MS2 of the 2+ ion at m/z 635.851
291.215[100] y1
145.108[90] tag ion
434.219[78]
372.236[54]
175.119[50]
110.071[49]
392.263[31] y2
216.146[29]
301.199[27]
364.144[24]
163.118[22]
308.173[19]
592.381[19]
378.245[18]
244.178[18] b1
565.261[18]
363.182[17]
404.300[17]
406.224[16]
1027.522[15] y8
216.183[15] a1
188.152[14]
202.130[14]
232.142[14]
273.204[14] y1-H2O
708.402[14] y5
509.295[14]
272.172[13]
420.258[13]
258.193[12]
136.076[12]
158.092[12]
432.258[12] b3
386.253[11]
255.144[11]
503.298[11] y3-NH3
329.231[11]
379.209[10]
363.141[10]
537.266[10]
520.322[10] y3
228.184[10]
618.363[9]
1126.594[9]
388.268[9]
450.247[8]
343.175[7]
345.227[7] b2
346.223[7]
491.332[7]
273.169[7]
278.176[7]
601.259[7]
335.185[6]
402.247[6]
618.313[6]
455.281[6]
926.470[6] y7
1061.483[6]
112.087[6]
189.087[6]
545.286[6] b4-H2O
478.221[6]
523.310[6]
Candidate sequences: {"(itraq4)-VTSMSTQTK(itraq4)": "99%"}
PTMs: an iTRAQ 4-plex tag on the N-terminus and an iTRAQ 4-plex tag on K9
Elemental formula: C47[13C]6H95N13[15N]2O18S
Calculated mass: 1269.6842 Da
Intensity explained: 31%
Bonds covered: 7 of 8
Protein: Charged multivesicular body protein 2b (Chmp2b, Q8BJF9)
Protein positions: 82-90
Taxon: Mus musculus
Residues whose order the peaks leave open: S5-T6

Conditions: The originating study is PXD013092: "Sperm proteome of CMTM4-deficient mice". The sample was obtained from Mus musculus. Experimental condition: material: sperm; itraq mix: Cmtm4 knockout and wild type. Digestion: trypsin. The instrument used was Q Exactive.